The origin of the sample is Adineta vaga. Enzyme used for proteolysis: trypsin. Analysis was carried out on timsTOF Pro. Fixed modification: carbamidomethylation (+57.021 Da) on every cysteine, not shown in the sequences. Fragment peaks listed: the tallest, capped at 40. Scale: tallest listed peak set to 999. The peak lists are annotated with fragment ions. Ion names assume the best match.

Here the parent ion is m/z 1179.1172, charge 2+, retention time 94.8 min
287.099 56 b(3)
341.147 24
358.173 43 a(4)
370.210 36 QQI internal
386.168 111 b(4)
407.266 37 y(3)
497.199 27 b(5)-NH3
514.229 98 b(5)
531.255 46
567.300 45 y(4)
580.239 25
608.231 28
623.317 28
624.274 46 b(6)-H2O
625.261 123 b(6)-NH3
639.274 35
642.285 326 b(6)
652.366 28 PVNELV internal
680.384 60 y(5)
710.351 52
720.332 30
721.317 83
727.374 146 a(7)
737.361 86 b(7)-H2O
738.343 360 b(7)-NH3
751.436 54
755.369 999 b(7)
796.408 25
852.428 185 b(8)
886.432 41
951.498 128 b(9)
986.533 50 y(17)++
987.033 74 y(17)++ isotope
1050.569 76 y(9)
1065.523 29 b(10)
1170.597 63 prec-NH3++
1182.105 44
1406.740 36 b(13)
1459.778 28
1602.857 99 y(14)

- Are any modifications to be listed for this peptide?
  None to report.

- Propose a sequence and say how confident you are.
  DNGVQQIPVNELVVGDLCFIK, secure

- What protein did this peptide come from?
  Calcium-transporting ATPase (B3G3X4), residues 188 to 208.